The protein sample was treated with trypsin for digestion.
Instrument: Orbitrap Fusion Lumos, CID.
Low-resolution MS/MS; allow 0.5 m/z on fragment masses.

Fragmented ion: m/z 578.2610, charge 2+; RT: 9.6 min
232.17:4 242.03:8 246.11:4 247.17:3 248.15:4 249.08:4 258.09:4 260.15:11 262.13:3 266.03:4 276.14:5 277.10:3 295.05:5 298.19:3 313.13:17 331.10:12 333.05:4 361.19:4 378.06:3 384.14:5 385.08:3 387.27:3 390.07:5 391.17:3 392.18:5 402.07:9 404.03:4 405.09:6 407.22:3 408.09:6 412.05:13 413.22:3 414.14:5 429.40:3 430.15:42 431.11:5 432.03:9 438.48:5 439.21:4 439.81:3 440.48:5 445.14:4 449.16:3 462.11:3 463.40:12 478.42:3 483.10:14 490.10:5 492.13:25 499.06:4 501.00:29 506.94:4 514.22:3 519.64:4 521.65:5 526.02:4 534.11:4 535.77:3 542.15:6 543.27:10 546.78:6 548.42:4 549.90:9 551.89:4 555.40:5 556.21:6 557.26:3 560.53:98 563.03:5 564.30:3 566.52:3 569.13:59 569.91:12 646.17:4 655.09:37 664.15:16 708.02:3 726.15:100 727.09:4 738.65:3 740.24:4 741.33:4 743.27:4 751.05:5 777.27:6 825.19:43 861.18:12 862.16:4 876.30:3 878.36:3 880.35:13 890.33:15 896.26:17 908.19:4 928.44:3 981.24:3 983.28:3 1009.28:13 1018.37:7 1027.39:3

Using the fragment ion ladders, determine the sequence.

Precursor (2+) at m/z 578.2610: neutral mass 1154.507 Da.

y series, C-terminal end first, starting from the mass of water plus a proton (19.018):
y2 276.14: +257.12 = maybe A + W, or E + K/Q, or R + T; order not shown
y3 405.09: +128.95 = E
y4 492.13: +87.04 = S
y5 655.09: +162.96 = Y
y6 726.15: +71.06 = A
y7 825.19: +99.04 = V
y8 896.26: +71.07 = A
y9 983.28: +87.02 = S
From the final y ion to the whole peptide (MH+): 172.23 = maybe A + T, or D + G; order not shown

b series (read from the N-terminus; start 1.007, a proton):
b(n) 260.15: +259.14 = maybe K/Q + M; order not shown
b(n) 331.10: +70.95 = A
b(n) 430.15: +99.05 = V
b(n) 501.00: +70.85 = A
b(n) 664.15: +163.15 = Y
b(n) 880.35: +216.20 = maybe D + T, or E + S; order not shown
b(n) 1009.28: +128.93 = E
Difference between MH+ less water and the last b ion: 128.22 = K/Q

These steps get as far as <172.23>SAVAYSEE(K/Q), leaving the gaps open.

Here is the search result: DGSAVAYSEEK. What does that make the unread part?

DG weighs 172.048, for the gap of 172.23.
Whole peptide: calculated 1154.509 Da, measured 1154.507.

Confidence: secure
Matched peaks:
242.03 b3-H2O
260.15 b3
276.14 y2
313.13 b4-H2O
331.10 b4
402.07 a5
405.09 y3
412.05 b5-H2O
430.15 b5
431.11 b5 M+1
483.10 b6-H2O
492.13 y4
501.00 b6
569.13 prec-H2O++
646.17 b7-H2O
655.09 y5
664.15 b7
726.15 y6
727.09 y6 M+1
825.19 y7
880.35 b9
896.26 y8
983.28 y9
1009.28 b10